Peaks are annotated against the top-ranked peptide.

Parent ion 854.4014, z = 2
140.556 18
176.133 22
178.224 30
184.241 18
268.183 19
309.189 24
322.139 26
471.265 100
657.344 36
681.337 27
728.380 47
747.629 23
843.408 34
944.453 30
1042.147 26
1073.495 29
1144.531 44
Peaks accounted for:
471.265  y5
657.344  y6 +W
728.380  y7 +A
843.408  y8 +D
944.453  y9 +T
1073.495  y10 +E
1144.531  y11 +A
322.139  b3 +GYT
Best hit: GYTELAETDAWPAAGR - 0.99
Molecular formula: C75H110N20O26; Calculated mass: 1706.7900 Da; Mass error: -1.0 ppm; Precursor neutral mass: 1706.788 Da; Termini: one end was not made by the enzyme; Order not fixed by the main ion series: G1-T3, E4-L5, P12-R16

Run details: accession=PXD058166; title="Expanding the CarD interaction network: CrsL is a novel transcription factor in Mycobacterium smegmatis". The sample derives from Mycolicibacterium smegmatis. Proteins were proteolysed with trypsin. The mass spectrometer used was Orbitrap Fusion Lumos, with HCD as the fragmentation method.